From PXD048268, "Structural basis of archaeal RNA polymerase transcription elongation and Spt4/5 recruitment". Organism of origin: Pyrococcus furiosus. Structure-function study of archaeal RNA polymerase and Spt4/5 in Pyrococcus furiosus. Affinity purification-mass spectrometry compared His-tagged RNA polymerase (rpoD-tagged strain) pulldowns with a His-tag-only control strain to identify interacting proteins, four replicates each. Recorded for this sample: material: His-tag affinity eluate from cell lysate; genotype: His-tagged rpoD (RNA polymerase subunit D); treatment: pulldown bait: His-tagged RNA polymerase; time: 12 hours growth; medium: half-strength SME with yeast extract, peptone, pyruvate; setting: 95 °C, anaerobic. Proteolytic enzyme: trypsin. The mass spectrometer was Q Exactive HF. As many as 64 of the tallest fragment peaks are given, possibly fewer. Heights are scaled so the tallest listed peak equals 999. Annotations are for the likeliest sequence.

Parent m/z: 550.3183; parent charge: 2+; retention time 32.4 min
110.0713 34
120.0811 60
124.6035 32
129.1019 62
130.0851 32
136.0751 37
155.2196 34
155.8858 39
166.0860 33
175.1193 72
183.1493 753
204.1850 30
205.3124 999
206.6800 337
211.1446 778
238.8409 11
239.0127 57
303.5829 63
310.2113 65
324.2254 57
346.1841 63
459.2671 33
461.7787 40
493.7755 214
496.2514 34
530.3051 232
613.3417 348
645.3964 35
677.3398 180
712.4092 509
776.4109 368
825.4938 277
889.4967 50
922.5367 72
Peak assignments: y1 = 175.12; a2 = 183.15; b2 = 211.14; int(PIV) = 310.21; b3 = 324.23; y3 = 346.18; y4 = 459.27; y9-64(2+) = 461.78; y9(2+) = 493.78; y5 = 530.31; y6-64 = 613.34; y6 = 677.34; y7-64 = 712.41; y7 = 776.41; y8-64 = 825.49; y8 = 889.50
Sequence: LPIVM[Oxidation]AIGNR
Estimated probability: 99%
Could also be: nothing close
Formula: C48H86N14O13S
Error: +0.1 ppm
Intensity explained: 67%
Bonds covered: 8 of 9